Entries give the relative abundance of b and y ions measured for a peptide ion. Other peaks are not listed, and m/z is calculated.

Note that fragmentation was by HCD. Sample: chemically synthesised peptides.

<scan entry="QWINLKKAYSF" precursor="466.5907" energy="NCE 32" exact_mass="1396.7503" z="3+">
<peakList>
<pt mz="166.086" ab="100" assignment="y1"/>
<pt mz="253.118" ab="55" assignment="y2"/>
<pt mz="485.771" ab="21" assignment="y8^2"/>
<pt mz="542.313" ab="23" assignment="y9^2"/>
<pt mz="615.314" ab="9" assignment="y5"/>
<pt mz="616.843" ab="9" assignment="b10^2"/>
<pt mz="635.353" ab="5" assignment="y10^2"/>
<pt mz="743.409" ab="14" assignment="y6"/>
<pt mz="856.493" ab="6" assignment="y7"/>
<pt mz="970.536" ab="6" assignment="y8"/>
</peakList>
</scan>

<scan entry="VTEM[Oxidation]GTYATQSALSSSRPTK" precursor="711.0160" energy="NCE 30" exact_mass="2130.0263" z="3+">
<peakList>
<pt mz="147.113" ab="30" assignment="y1"/>
<pt mz="201.123" ab="45" assignment="b2"/>
<pt mz="330.166" ab="7" assignment="b3"/>
<pt mz="345.213" ab="15" assignment="y3"/>
<pt mz="438.251" ab="15" assignment="y8^2"/>
<pt mz="473.769" ab="9" assignment="y9^2"/>
<pt mz="477.201" ab="19" assignment="b4"/>
<pt mz="588.346" ab="11" assignment="y5"/>
<pt mz="631.839" ab="29" assignment="y12^2"/>
<pt mz="667.357" ab="37" assignment="y13^2"/>
<pt mz="675.378" ab="24" assignment="y6"/>
<pt mz="748.889" ab="56" assignment="y14^2"/>
<pt mz="762.410" ab="95" assignment="y7"/>
<pt mz="799.413" ab="24" assignment="y15^2"/>
<pt mz="827.923" ab="100" assignment="y16^2"/>
<pt mz="875.495" ab="54" assignment="y8"/>
<pt mz="901.441" ab="61" assignment="y17^2"/>
<pt mz="946.532" ab="20" assignment="y9"/>
<pt mz="965.962" ab="49" assignment="y18^2"/>
<pt mz="1016.486" ab="18" assignment="y19^2"/>
<pt mz="1033.564" ab="35" assignment="y10"/>
<pt mz="1161.622" ab="12" assignment="y11"/>
</peakList>
</scan>

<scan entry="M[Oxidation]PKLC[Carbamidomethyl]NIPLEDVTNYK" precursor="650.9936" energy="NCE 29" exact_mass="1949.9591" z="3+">
<peakList>
<pt mz="147.113" ab="9" assignment="y1"/>
<pt mz="245.095" ab="2" assignment="b2"/>
<pt mz="310.176" ab="5" assignment="y2"/>
<pt mz="323.656" ab="1" assignment="b5^2"/>
<pt mz="380.678" ab="16" assignment="b6^2"/>
<pt mz="424.219" ab="11" assignment="y3"/>
<pt mz="437.220" ab="9" assignment="b7^2"/>
<pt mz="485.746" ab="6" assignment="b8^2"/>
<pt mz="525.267" ab="18" assignment="y4"/>
<pt mz="539.774" ab="53" assignment="y9^2"/>
<pt mz="542.288" ab="2" assignment="b9^2"/>
<pt mz="624.335" ab="13" assignment="y5"/>
<pt mz="646.305" ab="7" assignment="b5"/>
<pt mz="664.323" ab="3" assignment="b11^2"/>
<pt mz="739.362" ab="19" assignment="y6"/>
<pt mz="760.348" ab="64" assignment="b6"/>
<pt mz="764.381" ab="4" assignment="b13^2"/>
<pt mz="868.405" ab="38" assignment="y7"/>
<pt mz="873.432" ab="29" assignment="b7"/>
<pt mz="981.489" ab="23" assignment="y8"/>
<pt mz="1078.542" ab="100" assignment="y9"/>
<pt mz="1191.626" ab="1" assignment="y10"/>
</peakList>
</scan>